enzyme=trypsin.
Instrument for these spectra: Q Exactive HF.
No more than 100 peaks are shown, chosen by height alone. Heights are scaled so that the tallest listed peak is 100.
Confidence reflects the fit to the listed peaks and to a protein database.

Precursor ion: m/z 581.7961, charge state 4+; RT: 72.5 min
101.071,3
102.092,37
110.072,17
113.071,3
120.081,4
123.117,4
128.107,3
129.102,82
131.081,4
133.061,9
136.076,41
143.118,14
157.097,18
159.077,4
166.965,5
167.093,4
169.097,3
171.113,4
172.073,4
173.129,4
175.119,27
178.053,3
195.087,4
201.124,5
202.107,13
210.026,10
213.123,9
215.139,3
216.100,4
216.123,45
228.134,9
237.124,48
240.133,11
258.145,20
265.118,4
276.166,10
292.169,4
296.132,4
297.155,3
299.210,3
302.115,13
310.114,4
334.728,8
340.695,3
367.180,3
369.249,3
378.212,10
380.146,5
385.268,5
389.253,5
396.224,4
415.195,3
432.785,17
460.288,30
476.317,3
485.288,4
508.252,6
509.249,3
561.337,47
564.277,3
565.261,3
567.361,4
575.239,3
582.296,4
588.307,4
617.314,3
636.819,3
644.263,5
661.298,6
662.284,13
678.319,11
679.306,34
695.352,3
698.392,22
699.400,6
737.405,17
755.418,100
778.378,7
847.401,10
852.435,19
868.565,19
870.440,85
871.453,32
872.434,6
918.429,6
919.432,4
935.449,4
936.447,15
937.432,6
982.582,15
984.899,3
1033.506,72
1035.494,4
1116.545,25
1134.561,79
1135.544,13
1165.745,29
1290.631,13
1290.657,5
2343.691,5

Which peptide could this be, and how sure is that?
#1 KYSQGNVSAVGVTYDGHTALTR: 99%

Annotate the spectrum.
y7 755.418 | y8 870.440 | VG-CO internal 129.102 | y10 1134.561 | y9 1033.506 | TY-CO internal 237.124 | y5 561.337 | immonium Y 136.076 | y4 460.288 | y1 175.119 | y10-H2O 1116.545 | y6 698.392 | VSA internal 258.145 | y8-H2O 852.435 | VG internal 157.097 | y7-H2O 737.405 | immonium H 110.072 | AV-CO internal 143.118 | y12 1290.631 | VSA-H2O internal 240.133 | b6 678.319 | b8-NH3 847.401 | y2 276.166 | y7^2 378.212 | AVG internal 228.134 | y9-H2O^2 508.252 | b6-NH3 661.298 | y17-NH3^2 872.434 | y6 13C 699.400 | b9-NH3 918.429 | TYD internal 380.146 | y3 389.253 | VT internal 201.124 | b9 935.449 | GH internal 195.087 | VT-CO internal 173.129 | AV internal 171.113 | SA internal 159.077 | b2 292.169 | SA-CO internal 131.081 | TY internal 265.118 | GH-CO internal 167.093 | b9-NH3 13C 919.432 | GN internal 172.073 | DGH internal 310.114 | immonium Q 101.071 | b5 564.277 | y13^2 695.352 | y12-H2O^2 636.819 | y6-H2O^2 340.695 | y11^2 617.314 | LT internal 215.139

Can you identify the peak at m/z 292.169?
Peak at m/z 292.169, assigned b2: the first 2 residues (KY), charge 1+.